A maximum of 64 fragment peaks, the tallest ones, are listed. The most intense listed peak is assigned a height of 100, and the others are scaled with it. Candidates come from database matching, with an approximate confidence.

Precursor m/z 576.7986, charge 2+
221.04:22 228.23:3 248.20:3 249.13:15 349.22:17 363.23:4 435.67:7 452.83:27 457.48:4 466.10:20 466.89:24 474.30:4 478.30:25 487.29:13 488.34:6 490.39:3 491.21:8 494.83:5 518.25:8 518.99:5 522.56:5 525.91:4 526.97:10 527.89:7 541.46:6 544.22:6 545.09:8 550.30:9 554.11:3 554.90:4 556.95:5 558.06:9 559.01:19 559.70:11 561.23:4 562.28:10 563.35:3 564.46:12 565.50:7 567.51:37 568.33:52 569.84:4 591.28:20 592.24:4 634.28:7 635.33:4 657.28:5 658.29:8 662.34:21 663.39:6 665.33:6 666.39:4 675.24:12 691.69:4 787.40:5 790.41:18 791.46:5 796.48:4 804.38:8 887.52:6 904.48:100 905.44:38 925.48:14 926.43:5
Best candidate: TFNQALETTK
ID confidence: 99%
PTMs: none
Precursor mass error: +0.3 ppm
Bond coverage: 7 of 9
Protein: Phosphoglycerate kinase (KP509_10G078900, A0A8T2TYZ2)
Residues: 401-410
Taxon: Ceratopteris richardii
Precursor neutral mass: 1151.583 Da
Order not fixed by the main ion series: T1-F2, T9-K10
Peak annotations:
221.04 22 a2+
228.23 3 ?
248.20 3 y2+
249.13 15 b2+
349.22 17 y3+
363.23 4 b3+
435.67 7 ?
452.83 27 y8++
457.48 4 ?
466.10 20 ?
466.89 24 ?
474.30 4 b4-NH3+
478.30 25 y4+
487.29 13 ?
488.34 6 ?
490.39 3 ?
491.21 8 b4+
494.83 5 ?
518.25 8 ?
518.99 5 ?
522.56 5 ?
525.91 4 ?
526.97 10 ?
527.89 7 ?
541.46 6 ?
544.22 6 b5-H2O+
545.09 8 ?
550.30 9 ?
554.11 3 ?
554.90 4 ?
556.95 5 ?
558.06 9 ?
559.01 19 ?
559.70 11 ?
561.23 4 ?
562.28 10 b5+
563.35 3 b5+ 13C
564.46 12 ?
565.50 7 ?
567.51 37 prec-H2O++
568.33 52 ?
569.84 4 ?
591.28 20 y5+
592.24 4 y5+ 13C
634.28 7 ?
635.33 4 ?
657.28 5 b6-H2O+
658.29 8 b6-NH3+
662.34 21 y6+
663.39 6 y6+ 13C
665.33 6 ?
666.39 4 ?
675.24 12 b6+
691.69 4 ?
787.40 5 b7-NH3+
790.41 18 y7+
791.46 5 y7+ 13C
796.48 4 ?
804.38 8 b7+
887.52 6 ?
904.48 100 y8+
905.44 38 ?
925.48 14 ?
926.43 5 ?

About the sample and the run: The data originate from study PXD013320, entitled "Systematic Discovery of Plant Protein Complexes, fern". Sample from Ceratopteris richardii. Conditions of this sample: run type: fraction series; material: frond extract; extract: native extract, size exclusion chromatography. Protease for the digest: trypsin. Spectrometer: Orbitrap Fusion. Fragment m/z values are accurate only to about 0.5.